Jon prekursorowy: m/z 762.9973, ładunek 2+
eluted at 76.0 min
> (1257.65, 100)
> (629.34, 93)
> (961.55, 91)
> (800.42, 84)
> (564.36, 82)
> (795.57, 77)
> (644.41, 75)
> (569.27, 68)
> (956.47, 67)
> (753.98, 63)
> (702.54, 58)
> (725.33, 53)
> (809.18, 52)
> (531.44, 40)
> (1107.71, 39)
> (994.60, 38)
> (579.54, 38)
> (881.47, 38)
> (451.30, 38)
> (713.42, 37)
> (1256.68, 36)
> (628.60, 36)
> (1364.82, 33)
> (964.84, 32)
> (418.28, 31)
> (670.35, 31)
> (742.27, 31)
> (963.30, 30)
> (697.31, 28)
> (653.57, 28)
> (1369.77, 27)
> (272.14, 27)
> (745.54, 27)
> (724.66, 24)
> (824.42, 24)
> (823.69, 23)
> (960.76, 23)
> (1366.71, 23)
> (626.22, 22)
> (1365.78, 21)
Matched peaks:
y(1): 451.30
y(2): 564.36
y(5): 881.47
y(6): 994.60
y(7): 1107.71
b(1): 418.28
b(2): 531.44
b(3): 644.41
b(4): 745.54
b(6): 961.55
parent-H2O(2+): 753.98
Leading candidate: (+304.21)-LLLTTDLK(+304.21)
Probability correct: 99%
PTMs: a TMTpro tag on the N-terminus and a TMTpro tag on K8 | Molecular formula: C58[13C]14H127N11[15N]4O19 | Calculated monoisotopic mass: 1523.9784 Da | Error: +1.1 ppm | Bonds covered: 6 of 7 | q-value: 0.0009 | Protein: Nesprin-2 (SYNE2, Q8WXH0) | Observed mass: 1523.980 Da | Order not fixed by the main ion series: T5-D6

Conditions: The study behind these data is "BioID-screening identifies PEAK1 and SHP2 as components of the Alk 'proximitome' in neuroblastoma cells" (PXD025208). The sample is from Homo sapiens. Streptavidin pull-down of biotinylated proteins, on-bead LysC/trypsin digestion, TMTpro 16-plex labelling, high-pH reversed-phase fractionation into 5 fractions; nanoLC C18 on Orbitrap Fusion Lumos, SPS-MS3 reporter quantitation. Sample conditions: strain: neuroblastoma cell line expressing inducible ALK-BirA*; material: cells; extract: streptavidin pull-down of biotinylated proteins. Proteolysis: trypsin. Mass spectrometer Orbitrap Fusion Lumos, fragmentation CID. The fragment scans are low resolution (about ±0.5 m/z).